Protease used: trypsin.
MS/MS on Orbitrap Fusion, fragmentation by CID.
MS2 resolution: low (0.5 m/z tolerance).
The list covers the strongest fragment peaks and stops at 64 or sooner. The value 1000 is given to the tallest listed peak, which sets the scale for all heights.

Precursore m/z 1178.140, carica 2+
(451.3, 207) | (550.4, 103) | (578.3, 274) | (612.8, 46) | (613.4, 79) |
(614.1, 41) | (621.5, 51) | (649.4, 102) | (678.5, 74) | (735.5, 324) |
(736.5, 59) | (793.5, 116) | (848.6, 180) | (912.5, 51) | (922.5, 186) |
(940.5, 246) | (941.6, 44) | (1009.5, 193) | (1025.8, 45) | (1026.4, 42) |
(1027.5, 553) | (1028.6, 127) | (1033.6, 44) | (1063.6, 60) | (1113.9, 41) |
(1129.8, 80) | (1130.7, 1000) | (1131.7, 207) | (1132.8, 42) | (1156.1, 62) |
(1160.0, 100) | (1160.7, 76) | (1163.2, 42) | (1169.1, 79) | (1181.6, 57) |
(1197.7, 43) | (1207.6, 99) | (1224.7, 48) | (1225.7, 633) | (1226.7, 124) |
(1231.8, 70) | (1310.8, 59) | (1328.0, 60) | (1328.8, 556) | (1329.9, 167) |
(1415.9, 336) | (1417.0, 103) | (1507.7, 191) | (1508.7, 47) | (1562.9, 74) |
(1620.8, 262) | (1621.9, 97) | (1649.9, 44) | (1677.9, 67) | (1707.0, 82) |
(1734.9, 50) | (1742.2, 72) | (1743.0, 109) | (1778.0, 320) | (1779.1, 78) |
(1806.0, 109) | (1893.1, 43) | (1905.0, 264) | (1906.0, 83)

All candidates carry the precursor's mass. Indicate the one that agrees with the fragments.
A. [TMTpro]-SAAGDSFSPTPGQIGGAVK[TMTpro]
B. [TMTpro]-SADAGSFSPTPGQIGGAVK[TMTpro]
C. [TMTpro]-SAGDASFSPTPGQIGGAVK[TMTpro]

B
Count of matched b and y ions: 24 for A, 28 for B and 24 for C.

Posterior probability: 0.99
Ions assigned:
y9: 1130.7
b10: 1225.7
y11: 1328.8
b8: 1027.5
y12: 1415.9
y5: 735.5
y16: 1778.0
b3: 578.3
b18: 1905.0
b14: 1620.8
b7: 940.5
y1: 451.3
y9 13C: 1131.7
b8-H2O: 1009.5
b13: 1507.7
b7-H2O: 922.5
y6: 848.6
y11 13C: 1329.9
b8 13C: 1028.6
b10 13C: 1226.7
b6: 793.5
b17: 1806.0
y12 13C: 1417.0
y2: 550.4
b4: 649.4
b10-H2O: 1207.6
b14 13C: 1621.9
b18 13C: 1906.0
y15: 1707.0
precursor-H2O 2+: 1169.1
y16 13C: 1779.1
y13: 1562.9
y4: 678.5
y10: 1231.8
b15: 1677.9
y11-H2O: 1310.8
y5 13C: 736.5
a7: 912.5
y3: 621.5
b16: 1734.9
b13 13C: 1508.7
b7 13C: 941.6
y8: 1033.6
a10: 1197.7
y17: 1893.1